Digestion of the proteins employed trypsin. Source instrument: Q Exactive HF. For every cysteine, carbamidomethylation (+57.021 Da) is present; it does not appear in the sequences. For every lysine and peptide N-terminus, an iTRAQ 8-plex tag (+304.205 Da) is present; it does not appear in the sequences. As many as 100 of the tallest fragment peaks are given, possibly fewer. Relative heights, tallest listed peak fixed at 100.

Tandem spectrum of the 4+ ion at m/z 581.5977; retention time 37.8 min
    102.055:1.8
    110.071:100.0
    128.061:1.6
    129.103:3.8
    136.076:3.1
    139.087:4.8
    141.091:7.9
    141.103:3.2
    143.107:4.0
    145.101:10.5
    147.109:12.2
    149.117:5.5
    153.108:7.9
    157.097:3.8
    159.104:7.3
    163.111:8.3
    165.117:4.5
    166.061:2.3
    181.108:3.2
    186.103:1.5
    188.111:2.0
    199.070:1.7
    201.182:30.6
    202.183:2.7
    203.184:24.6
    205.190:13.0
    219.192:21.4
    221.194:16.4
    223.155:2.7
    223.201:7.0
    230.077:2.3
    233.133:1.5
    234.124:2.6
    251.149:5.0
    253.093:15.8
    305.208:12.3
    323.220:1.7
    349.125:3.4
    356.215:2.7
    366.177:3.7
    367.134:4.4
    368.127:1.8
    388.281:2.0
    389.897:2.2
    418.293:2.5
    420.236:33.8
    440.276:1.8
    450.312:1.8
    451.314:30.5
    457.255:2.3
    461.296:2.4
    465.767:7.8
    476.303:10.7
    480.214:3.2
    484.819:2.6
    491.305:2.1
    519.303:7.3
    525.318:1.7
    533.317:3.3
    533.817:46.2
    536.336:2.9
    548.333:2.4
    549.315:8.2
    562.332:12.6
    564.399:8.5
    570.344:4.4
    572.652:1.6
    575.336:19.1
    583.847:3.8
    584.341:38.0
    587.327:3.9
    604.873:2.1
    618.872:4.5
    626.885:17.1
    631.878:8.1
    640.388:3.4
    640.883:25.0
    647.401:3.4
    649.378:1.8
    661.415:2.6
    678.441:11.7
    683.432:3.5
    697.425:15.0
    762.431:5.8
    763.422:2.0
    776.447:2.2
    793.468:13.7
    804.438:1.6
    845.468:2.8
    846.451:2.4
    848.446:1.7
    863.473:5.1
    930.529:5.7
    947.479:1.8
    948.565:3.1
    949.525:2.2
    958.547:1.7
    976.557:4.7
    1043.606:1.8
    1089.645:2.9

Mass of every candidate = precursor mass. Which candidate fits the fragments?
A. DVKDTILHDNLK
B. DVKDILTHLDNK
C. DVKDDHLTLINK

Candidate A: DVKDTILHDNLK. The counts of b and y ions that match are 16 for A, 9 for B and 7 for C.

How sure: 99%
Matched peaks: 110.071 imm(H), 223.155 int(LH-CO), 230.077 int(DN), 251.149 int(LH), 253.093 int(HD), 305.208 tag ion, 366.177 int(LHD), 367.134 int(HDN), 420.236 b1, 451.314 y1, 457.255 y5-NH3(2+), 465.767 y5(2+), 476.303 b3(2+), 480.214 int(LHDN), 491.305 a2, 519.303 b2, 533.817 b4(2+), 548.333 int(KD), 549.315 b9(3+), 564.399 y2, 575.336 b5-H2O(2+), 584.341 b5(2+), 587.327 b10(3+), 631.878 b6-H2O(2+), 640.883 b6(2+), 647.401 int(VKD), 649.378 int(KDT), 661.415 y3-NH3, 678.441 y3, 697.425 b7(2+), 776.447 y4-NH3, 793.468 y4, 930.529 y5, 1043.606 y6